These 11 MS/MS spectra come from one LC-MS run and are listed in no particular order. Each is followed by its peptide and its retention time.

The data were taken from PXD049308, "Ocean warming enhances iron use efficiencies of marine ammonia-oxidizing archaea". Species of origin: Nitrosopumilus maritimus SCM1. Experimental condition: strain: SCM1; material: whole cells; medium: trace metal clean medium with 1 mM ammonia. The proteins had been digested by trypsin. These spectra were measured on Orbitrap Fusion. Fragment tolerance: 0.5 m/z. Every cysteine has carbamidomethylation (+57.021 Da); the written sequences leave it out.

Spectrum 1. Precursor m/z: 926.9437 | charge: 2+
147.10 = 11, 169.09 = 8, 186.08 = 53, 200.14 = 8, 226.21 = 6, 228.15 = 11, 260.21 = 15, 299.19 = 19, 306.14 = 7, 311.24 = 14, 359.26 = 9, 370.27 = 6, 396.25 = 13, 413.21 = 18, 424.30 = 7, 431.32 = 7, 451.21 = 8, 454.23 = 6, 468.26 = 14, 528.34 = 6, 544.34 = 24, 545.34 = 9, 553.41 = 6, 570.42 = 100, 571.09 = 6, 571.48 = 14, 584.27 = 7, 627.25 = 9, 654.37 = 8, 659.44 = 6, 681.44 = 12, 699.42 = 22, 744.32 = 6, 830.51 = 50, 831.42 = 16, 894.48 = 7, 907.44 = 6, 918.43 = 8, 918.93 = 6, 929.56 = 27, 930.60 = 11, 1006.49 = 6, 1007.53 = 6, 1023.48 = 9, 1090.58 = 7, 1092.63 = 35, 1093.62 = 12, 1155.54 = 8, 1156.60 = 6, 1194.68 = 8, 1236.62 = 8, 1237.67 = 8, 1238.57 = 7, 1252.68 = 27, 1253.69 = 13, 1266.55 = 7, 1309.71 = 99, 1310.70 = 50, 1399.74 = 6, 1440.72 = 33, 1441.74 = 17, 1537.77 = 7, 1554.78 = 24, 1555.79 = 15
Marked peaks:
| m/z | ion |
|---|---|
| 147.10 | y1 +K |
| 260.21 | y2 +L |
| 359.26 | y3 +V |
| 570.42 | y5 +PN |
| 699.42 | y6 +E |
| 830.51 | y7 +M |
| 929.56 | y8 +V |
| 1092.63 | y9 +Y |
| 1252.68 | y10 +C |
| 1309.71 | y11 +G |
| 1440.72 | y12 +M |
| 1554.78 | y13 +N |
| 186.08 | b2 +AN |
| 299.19 | b3 +I |
| 413.21 | b4 +N |
| 544.34 | b5 +M |
| 1023.48 | b9 |
| 553.41 | y5-NH3 |
| 681.44 | y6-H2O |
| 1537.77 | y13-NH3 |
| 169.09 | b2-NH3 |
| 396.25 | b4-NH3 |
| 584.27 | b6-NH3 |
| 744.32 | b7-NH3 |
| 907.44 | b8-NH3 |
| 1006.49 | b9-NH3 |
| 1266.55 | b11-NH3 |
| 545.34 | b5 13C |
| 831.42 | y7 13C |
| 930.60 | y8 13C |
| 1093.62 | y9 13C |
| 1253.69 | y10 13C |
| 1310.70 | y11 13C |
| 1441.74 | y12 13C |
| 1555.79 | y13 13C |
Top hit: ANINMGCYVMEPNVLK
How sure: 0.99
Elution time: 35.2 minutes

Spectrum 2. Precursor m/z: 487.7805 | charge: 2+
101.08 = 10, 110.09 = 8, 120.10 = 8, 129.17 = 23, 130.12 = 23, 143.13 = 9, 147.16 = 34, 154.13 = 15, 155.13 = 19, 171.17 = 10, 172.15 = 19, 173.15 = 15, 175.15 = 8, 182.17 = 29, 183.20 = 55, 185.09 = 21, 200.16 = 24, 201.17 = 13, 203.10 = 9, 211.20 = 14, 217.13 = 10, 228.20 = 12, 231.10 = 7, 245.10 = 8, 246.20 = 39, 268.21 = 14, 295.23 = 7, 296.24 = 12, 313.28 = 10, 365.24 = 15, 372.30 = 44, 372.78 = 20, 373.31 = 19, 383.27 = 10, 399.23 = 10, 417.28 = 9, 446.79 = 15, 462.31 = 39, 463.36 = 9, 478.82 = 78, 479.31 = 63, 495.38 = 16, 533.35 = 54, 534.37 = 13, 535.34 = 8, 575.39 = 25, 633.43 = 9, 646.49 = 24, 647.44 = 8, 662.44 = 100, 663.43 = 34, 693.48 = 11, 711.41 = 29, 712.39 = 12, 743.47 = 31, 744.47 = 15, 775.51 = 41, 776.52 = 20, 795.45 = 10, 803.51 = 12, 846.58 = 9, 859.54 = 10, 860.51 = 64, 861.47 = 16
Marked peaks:
| m/z | ion |
|---|---|
| 147.16 | y1 +K |
| 246.20 | y2 +V |
| 462.31 | y4 +SE |
| 575.39 | y5 +L |
| 662.44 | y6 +S |
| 775.51 | y7 +I |
| 846.58 | y8 +A |
| 200.16 | b2 +QA |
| 313.28 | b3 +I |
| 129.17 | y1-H2O |
| 130.12 | y1-NH3 |
| 228.20 | y2-H2O |
| 182.17 | b2-H2O |
| 183.20 | b2-NH3 |
| 295.23 | b3-H2O |
| 296.24 | b3-NH3 |
| 383.27 | b4-NH3 |
| 495.38 | b5-H2O |
| 711.41 | b7-H2O |
| 101.08 | a1 |
| 172.15 | a2 |
| 478.82 | precursor-H2O++ |
| 463.36 | y4 13C |
| 663.43 | y6 13C |
| 776.52 | y7 13C |
Top hit: QAISLSEVK
How sure: 0.99
Elution time: 15.8 minutes

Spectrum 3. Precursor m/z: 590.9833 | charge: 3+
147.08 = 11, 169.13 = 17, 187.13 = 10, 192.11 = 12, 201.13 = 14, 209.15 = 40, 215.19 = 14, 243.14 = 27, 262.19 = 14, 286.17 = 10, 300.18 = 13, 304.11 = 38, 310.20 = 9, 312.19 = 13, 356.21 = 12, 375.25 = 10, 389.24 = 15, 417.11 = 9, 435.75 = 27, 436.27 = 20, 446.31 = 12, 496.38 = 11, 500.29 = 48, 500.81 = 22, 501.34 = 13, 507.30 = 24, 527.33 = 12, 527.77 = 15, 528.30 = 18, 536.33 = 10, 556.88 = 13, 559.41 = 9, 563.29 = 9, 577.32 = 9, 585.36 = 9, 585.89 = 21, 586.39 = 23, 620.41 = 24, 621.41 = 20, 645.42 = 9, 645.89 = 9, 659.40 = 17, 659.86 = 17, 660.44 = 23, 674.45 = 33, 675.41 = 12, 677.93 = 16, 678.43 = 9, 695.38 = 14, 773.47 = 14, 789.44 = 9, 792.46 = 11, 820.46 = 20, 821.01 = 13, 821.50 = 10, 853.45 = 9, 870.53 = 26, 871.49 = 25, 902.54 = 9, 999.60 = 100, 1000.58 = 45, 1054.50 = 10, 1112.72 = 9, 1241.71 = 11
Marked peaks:
| m/z | ion |
|---|---|
| 147.08 | y1 +K |
| 389.24 | y3 +LE |
| 660.44 | y5 +DR |
| 789.44 | y6 +E |
| 902.54 | y7 +L |
| 999.60 | y8 +P |
| 500.29 | y8++ |
| 1112.72 | y9 +I |
| 1241.71 | y10 +E |
| 677.93 | y11++ +I |
| 820.46 | y14++ +GDL |
| 304.11 | b3 +MGD |
| 209.15 | b4++ +L |
| 659.40 | b6 +IE |
| 527.33 | y4-H2O |
| 286.17 | b3-H2O |
| 585.36 | precursor-H2O+++ |
| 1000.58 | y8 13C |
Top hit: MGDLIEIPLEDRLEK
How sure: 0.99
Elution time: 38.4 minutes

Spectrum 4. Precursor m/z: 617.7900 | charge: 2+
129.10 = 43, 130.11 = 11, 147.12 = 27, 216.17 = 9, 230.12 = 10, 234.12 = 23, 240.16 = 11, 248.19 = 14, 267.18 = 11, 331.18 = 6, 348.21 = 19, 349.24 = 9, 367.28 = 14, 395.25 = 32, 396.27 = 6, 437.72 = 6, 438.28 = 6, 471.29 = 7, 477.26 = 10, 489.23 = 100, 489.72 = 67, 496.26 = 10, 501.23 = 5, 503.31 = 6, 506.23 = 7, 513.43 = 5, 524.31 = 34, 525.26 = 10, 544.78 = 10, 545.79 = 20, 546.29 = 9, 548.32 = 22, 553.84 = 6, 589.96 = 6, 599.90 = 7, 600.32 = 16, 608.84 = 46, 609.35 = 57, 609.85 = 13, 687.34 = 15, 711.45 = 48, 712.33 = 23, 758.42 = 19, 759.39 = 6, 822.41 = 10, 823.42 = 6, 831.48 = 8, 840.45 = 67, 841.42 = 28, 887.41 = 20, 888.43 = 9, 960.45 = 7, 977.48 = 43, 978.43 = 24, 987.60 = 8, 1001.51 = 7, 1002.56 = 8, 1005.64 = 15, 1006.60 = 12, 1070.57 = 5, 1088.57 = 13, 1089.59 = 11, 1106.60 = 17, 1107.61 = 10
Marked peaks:
| m/z | ion |
|---|---|
| 147.12 | y1 +K |
| 234.12 | y2 +S |
| 348.21 | y3 +N |
| 477.26 | y4 +E |
| 548.32 | y5 +A |
| 711.45 | y6 +Y |
| 840.45 | y7 +E |
| 977.48 | y8 +H |
| 489.23 | y8++ |
| 545.79 | y9++ +I |
| 395.25 | b4 |
| 524.31 | b5 +E |
| 687.34 | b6 +Y |
| 758.42 | b7 +A |
| 887.41 | b8 +E |
| 1001.51 | b9 +N |
| 501.23 | b9++ |
| 1088.57 | b10 +S |
| 544.78 | b10++ |
| 129.10 | y1-H2O |
| 216.17 | y2-H2O |
| 331.18 | y3-NH3 |
| 822.41 | y7-H2O |
| 960.45 | y8-NH3 |
| 240.16 | b3-H2O |
| 506.23 | b5-H2O |
| 1070.57 | b10-H2O |
| 230.12 | a3 |
| 367.28 | a4 |
| 496.26 | a5 |
| 608.84 | precursor-H2O++ |
| 396.27 | b4 13C |
| 525.26 | b5 13C |
| 712.33 | y6 13C |
| 759.39 | b7 13C |
| 841.42 | y7 13C |
| 888.43 | b8 13C |
| 978.43 | y8 13C |
| 1089.59 | b10 13C |
Top hit: GSIHEYAENSK
How sure: 0.99
Elution time: 5.1 minutes

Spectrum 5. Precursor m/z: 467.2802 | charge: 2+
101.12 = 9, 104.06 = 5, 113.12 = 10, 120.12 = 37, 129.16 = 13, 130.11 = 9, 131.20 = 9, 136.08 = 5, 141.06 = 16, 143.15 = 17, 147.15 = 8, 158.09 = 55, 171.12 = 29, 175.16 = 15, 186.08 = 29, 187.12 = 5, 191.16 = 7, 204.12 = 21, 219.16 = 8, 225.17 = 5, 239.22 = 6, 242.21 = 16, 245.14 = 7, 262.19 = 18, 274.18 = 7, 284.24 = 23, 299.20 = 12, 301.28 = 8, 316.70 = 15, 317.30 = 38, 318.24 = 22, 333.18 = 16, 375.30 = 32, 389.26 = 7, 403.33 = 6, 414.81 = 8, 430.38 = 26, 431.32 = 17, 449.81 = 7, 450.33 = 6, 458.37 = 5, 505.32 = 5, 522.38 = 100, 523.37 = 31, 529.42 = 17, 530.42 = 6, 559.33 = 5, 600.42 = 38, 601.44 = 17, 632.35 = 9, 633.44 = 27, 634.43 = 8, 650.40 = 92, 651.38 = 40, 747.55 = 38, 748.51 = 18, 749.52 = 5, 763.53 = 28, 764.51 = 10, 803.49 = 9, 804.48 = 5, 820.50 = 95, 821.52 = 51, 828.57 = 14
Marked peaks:
| m/z | ion |
|---|---|
| 175.16 | y1 +R |
| 262.19 | y2 +S |
| 375.30 | y3 +L |
| 522.38 | y4 +F |
| 650.40 | y5 +Q |
| 763.53 | y6 +L |
| 820.50 | y7 +G |
| 171.12 | b2 +LG |
| 284.24 | b3 +L |
| 559.33 | b5 +QF |
| 158.09 | y1-NH3 |
| 245.14 | y2-NH3 |
| 505.32 | y4-NH3 |
| 632.35 | y5-H2O |
| 803.49 | y7-NH3 |
| 143.15 | a2 |
| 458.37 | precursor-H2O++ |
| 120.12 | imm. F |
| 523.37 | y4 13C |
| 651.38 | y5 13C |
| 764.51 | y6 13C |
| 804.48 | y7-NH3 13C |
| 821.52 | y7 13C |
Top hit: LGLQFLSR
How sure: 0.99
Elution time: 32.7 minutes

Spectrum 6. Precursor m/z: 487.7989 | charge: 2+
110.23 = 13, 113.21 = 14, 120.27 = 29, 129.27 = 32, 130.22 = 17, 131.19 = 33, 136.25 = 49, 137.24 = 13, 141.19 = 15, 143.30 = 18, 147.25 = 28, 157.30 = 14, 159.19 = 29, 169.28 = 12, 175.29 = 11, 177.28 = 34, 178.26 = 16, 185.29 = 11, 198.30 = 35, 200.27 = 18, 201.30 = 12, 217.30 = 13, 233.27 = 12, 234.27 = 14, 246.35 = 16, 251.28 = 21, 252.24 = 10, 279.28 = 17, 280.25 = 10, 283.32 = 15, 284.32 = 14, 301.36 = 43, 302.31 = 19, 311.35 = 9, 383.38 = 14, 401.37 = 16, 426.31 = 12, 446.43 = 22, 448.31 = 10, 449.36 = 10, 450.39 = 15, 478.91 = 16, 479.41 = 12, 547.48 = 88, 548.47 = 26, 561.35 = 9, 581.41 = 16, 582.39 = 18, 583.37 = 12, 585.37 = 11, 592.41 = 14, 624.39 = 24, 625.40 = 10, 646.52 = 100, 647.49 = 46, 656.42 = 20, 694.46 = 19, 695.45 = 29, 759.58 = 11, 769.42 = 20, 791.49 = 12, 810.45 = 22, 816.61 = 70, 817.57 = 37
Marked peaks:
| m/z | ion |
|---|---|
| 147.25 | y1 +K |
| 246.35 | y2 +V |
| 446.43 | y4 +SL |
| 547.48 | y5 +T |
| 646.52 | y6 +V |
| 759.58 | y7 +L |
| 816.61 | y8 +G |
| 159.19 | b2 +GT |
| 129.27 | y1-H2O |
| 141.19 | b2-H2O |
| 311.35 | b4-H2O |
| 131.19 | a2 |
| 478.91 | precursor-H2O++ |
| 548.47 | y5 13C |
| 647.49 | y6 13C |
| 817.57 | y8 13C |
Top hit: GTGLVTSLVK
How sure: 0.99
Elution time: 23.0 minutes

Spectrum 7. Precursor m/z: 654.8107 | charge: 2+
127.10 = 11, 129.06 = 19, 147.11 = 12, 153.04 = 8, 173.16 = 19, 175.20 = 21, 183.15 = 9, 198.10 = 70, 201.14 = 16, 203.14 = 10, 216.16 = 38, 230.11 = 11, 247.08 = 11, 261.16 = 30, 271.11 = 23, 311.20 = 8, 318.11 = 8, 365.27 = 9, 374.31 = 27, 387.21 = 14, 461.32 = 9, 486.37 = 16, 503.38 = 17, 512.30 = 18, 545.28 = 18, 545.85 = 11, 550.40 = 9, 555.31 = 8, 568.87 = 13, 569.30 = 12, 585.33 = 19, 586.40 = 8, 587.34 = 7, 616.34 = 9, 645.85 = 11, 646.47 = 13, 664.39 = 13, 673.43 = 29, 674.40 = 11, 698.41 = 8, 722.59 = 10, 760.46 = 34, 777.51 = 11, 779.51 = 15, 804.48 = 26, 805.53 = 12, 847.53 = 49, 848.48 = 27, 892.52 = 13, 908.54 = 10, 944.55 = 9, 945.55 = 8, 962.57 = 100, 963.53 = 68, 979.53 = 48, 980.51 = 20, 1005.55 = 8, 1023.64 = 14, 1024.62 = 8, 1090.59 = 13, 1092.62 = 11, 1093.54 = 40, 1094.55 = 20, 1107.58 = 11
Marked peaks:
| m/z | ion |
|---|---|
| 147.11 | y1 +K |
| 261.16 | y2 +N |
| 374.31 | y3 +L |
| 503.38 | y4 +E |
| 616.34 | y5 +L |
| 673.43 | y6 +G |
| 760.46 | y7 +S |
| 847.53 | y8 +S |
| 962.57 | y9 +D |
| 1093.54 | y10 +M |
| 216.16 | b3 +GSA |
| 129.06 | y1-H2O |
| 944.55 | y9-H2O |
| 127.10 | b2-H2O |
| 198.10 | b3-H2O |
| 645.85 | precursor-H2O++ |
| 674.40 | y6 13C |
| 848.48 | y8 13C |
| 963.53 | y9 13C |
| 1094.55 | y10 13C |
Top hit: GSAMDSSGLELNK
How sure: 0.99
Elution time: 15.5 minutes

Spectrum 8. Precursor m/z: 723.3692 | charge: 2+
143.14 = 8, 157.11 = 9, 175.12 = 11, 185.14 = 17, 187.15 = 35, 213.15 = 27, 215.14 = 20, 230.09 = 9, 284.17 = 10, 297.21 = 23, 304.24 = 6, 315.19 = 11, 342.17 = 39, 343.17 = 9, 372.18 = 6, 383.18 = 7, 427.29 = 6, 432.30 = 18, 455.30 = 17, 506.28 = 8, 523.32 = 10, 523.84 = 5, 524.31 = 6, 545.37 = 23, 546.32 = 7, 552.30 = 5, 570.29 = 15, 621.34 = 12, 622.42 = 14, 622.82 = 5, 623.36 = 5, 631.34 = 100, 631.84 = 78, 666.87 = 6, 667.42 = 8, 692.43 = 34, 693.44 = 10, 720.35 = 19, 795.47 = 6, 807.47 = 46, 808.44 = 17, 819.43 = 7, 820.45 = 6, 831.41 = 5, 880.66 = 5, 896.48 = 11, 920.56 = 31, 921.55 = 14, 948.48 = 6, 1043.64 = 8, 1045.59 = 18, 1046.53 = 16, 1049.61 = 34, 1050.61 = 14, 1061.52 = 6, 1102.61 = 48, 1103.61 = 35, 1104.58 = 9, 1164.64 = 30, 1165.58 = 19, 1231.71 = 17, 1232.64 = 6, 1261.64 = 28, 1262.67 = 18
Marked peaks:
| m/z | ion |
|---|---|
| 175.12 | y1 +R |
| 304.24 | y2 +E |
| 432.30 | y3 +Q |
| 545.37 | y4 +L |
| 692.43 | y5 +F |
| 807.47 | y6 +D |
| 920.56 | y7 +L |
| 1049.61 | y8 +E |
| 1164.64 | y9 +D |
| 1261.64 | y10 +P |
| 631.34 | y10++ |
| 666.87 | y11++ +A |
| 185.14 | b2 +LA |
| 621.34 | b6-H2O |
| 157.11 | a2 or y1-H2O |
| 546.32 | y4 13C |
| 693.44 | y5 13C |
| 808.44 | y6 13C |
| 921.55 | y7 13C |
| 1050.61 | y8 13C |
| 1165.58 | y9 13C |
| 1262.67 | y10 13C |
Top hit: LAPDELDFLQER
How sure: 0.99
Elution time: 37.1 minutes

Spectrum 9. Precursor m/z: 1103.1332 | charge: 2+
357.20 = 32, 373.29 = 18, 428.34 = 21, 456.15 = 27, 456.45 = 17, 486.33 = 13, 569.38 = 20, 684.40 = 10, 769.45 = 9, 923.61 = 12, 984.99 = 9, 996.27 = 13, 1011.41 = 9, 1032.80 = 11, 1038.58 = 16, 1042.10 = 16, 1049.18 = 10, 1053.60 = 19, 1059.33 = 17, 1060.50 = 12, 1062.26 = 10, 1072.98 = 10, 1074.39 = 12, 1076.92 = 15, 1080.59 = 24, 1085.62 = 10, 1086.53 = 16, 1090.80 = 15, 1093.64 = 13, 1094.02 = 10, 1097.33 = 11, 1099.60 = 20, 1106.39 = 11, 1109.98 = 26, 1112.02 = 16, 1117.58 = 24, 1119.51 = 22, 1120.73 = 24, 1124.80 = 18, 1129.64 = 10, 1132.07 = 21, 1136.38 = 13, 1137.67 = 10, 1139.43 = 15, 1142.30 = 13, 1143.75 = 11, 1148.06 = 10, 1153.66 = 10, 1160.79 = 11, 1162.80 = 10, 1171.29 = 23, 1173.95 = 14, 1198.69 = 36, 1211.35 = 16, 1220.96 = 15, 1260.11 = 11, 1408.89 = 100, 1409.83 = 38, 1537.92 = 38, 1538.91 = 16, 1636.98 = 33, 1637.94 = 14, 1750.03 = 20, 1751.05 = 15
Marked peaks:
| m/z | ion |
|---|---|
| 373.29 | y3 +PEK |
| 486.33 | y4 +L |
| 1085.62 | y10 |
| 1198.69 | y11 +L |
| 1408.89 | y13 +PI |
| 1537.92 | y14 +E |
| 1636.98 | y15 +V |
| 1750.03 | y16 +I |
| 357.20 | b4 |
| 456.15 | b5 +V |
| 569.38 | b6 +I |
| 1120.73 | b11 |
| 428.34 | a5 |
| 769.45 | y7 or a8 |
| 1409.83 | y13 13C |
| 1538.91 | y14 13C |
| 1637.94 | y15 13C |
| 1751.05 | y16 13C |
Top hit: DIAGVIVEPILANMGLILPEK
How sure: 0.99
Elution time: 63.9 minutes

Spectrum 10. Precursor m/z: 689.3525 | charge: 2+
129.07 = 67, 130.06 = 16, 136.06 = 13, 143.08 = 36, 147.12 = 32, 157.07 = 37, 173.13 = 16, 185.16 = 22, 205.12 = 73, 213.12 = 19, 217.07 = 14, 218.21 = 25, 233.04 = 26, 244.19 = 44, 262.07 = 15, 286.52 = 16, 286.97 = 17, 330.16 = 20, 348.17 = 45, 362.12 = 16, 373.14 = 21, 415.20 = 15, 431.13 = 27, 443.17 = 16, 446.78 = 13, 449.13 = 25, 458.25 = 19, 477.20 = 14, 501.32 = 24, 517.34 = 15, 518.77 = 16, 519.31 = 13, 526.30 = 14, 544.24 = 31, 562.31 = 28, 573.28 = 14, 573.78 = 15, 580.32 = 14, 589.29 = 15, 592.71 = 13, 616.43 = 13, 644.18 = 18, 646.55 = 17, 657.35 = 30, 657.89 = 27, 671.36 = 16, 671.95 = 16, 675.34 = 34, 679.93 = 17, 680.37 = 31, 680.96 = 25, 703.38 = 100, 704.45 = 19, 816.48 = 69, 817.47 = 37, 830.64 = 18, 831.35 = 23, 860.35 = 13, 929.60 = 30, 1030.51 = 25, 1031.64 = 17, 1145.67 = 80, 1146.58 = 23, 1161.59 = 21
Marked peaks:
| m/z | ion |
|---|---|
| 147.12 | y1 +K |
| 244.19 | y2 +P |
| 501.32 | y4 +EK |
| 616.43 | y5 +D |
| 703.38 | y6 +S |
| 816.48 | y7 +I |
| 929.60 | y8 +L |
| 1030.51 | y9 +T |
| 1145.67 | y10 +D |
| 573.28 | y10++ |
| 233.04 | b2 +TM |
| 348.17 | b3 +D |
| 449.13 | b4 +T |
| 562.31 | b5 +L |
| 675.34 | b6 +I |
| 129.07 | y1-H2O |
| 330.16 | b3-H2O |
| 431.13 | b4-H2O |
| 544.24 | b5-H2O |
| 657.35 | b6-H2O |
| 205.12 | a2 |
| 680.37 | precursor-H2O++ |
| 704.45 | y6 13C |
| 817.47 | y7 13C |
| 1031.64 | y9 13C |
| 1146.58 | y10 13C |
Top hit: TMDTLISDEKPK
How sure: 0.99
Elution time: 14.6 minutes

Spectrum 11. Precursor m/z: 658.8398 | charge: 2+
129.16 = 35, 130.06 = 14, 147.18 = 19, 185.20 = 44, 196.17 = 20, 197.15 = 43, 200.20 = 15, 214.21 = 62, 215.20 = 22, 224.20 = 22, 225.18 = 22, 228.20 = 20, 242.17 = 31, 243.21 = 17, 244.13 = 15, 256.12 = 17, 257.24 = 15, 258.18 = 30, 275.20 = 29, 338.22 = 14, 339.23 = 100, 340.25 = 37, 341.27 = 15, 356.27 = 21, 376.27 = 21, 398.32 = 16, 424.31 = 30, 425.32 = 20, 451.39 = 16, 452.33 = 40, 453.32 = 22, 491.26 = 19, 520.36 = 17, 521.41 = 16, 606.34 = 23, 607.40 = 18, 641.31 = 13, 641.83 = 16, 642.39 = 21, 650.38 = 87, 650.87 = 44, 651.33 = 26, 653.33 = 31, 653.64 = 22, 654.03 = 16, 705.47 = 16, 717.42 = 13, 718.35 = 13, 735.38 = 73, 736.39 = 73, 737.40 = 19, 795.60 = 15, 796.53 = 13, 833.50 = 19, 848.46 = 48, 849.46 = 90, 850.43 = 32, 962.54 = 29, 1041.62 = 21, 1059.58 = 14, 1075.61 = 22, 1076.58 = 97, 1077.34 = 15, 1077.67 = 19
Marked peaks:
| m/z | ion |
|---|---|
| 147.18 | y1 +K |
| 275.20 | y2 +Q |
| 376.27 | y3 +T |
| 491.26 | y4 +D |
| 606.34 | y5 +D |
| 735.38 | y6 +E |
| 848.46 | y7 +I |
| 1075.61 | y9 +NL |
| 242.17 | b2 +QL |
| 356.27 | b3 +N |
| 129.16 | y1-H2O |
| 258.18 | y2-NH3 |
| 224.20 | b2-H2O |
| 225.18 | b2-NH3 |
| 338.22 | b3-H2O |
| 339.23 | b3-NH3 |
| 451.39 | b4-H2O |
| 452.33 | b4-NH3 |
| 214.21 | a2 |
Top hit: QLNLIEDDTQK
How sure: 0.99
Elution time: 18.8 minutes